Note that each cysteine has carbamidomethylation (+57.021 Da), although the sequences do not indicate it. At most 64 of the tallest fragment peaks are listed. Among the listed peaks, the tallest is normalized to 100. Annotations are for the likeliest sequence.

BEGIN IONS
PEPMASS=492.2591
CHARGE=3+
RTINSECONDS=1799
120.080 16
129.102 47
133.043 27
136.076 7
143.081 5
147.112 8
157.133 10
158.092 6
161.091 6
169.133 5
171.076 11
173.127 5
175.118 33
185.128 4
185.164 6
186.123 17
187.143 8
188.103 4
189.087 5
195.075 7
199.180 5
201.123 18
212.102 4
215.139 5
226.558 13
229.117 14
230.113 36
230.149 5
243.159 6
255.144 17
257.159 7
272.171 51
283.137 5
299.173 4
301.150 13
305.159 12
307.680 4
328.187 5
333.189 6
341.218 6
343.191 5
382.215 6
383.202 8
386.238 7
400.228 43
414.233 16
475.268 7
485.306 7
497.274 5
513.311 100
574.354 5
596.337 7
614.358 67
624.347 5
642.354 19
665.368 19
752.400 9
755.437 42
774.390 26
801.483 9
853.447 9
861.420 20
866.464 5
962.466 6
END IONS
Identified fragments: 175.118 is y1+, 272.171 is y2+, 400.228 is y3+, 774.390 is y6+, 186.123 is b2+, 301.150 is b3+, 414.233 is b4+, 513.311 is b5+, 257.159 is b5++, 614.358 is b6+, 307.680 is b6++, 861.420 is b8+, 962.466 is b9+, 158.092 is y1-NH3+, 255.144 is y2-NH3+, 383.202 is y3-NH3+, 299.173 is y5-NH3++, 283.137 is b3-H2O+, 596.337 is b6-H2O+, 386.238 is a4+, 485.306 is a5+, 161.091 is int(TS-CO), 171.076 is int(TS-H2O), 173.127 is int(VT-CO), 187.143 is int(TL-CO), 189.087 is int(TS), 201.123 is int(VT), 215.139 is int(TL), 229.117 is int(DI), 328.187 is int(DIV), 133.043 is imm C(cam)
Candidates, best first:
#1 GKDIVTSCTLQPR [secure]
Calculated monoisotopic mass: 1473.7610 Da
Precursor mass error: -3.7 ppm
Bonds covered: 11 of 12
Source protein: Hydrogenase, Fe-only (Ferpe_0862, H9UBT3)
Residues: 54-66
Precursor neutral mass: 1473.755 Da
Specificity: one end was not made by the enzyme
Residues the ladder does not order: G1-K2

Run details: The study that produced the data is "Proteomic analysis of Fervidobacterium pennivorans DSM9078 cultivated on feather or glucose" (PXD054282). This one is from Fervidobacterium pennivorans DSM 9078. Sample conditions: strain: DSM 9078; genome: CP003260. enzyme=trypsin. The mass spectrometer was Orbitrap Exploris 480.